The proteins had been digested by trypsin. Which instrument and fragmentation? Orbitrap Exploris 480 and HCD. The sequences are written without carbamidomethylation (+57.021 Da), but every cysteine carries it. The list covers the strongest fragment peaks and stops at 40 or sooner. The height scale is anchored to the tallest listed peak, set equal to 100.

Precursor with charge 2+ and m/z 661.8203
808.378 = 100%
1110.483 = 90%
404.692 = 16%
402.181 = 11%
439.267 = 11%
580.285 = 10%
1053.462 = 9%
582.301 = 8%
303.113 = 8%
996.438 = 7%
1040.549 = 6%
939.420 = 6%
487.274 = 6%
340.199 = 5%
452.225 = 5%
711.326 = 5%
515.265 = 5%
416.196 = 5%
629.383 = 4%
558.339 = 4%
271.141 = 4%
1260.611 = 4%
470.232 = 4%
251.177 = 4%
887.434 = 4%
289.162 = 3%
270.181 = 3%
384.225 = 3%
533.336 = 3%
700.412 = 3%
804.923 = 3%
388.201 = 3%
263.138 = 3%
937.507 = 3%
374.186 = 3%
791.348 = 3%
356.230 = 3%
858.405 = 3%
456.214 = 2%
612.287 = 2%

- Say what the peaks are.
  289.16: y3 +GGR, 452.23: y4 +Y, 580.29: y6 +GA, 711.33: y7 +M, 808.38: y8 +P, 404.69: y8²⁺, 939.42: y9 +M, 996.44: y10 +G, 1053.46: y11 +G, 1110.48: y12 +G, 612.29: y13²⁺ +I, 270.18: b3 +VIG, 384.23: b5 +GG, 515.27: b6 +M, 791.35: y8-NH3, 356.23: a5, 487.27: a6, 303.11: int(GGGM)

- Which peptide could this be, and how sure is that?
  * VIGGGMPMGAYGGR (firm)

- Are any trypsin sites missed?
  No missed sites.

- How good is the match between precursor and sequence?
  Calculated m/z: 661.8208; error: -0.8 ppm.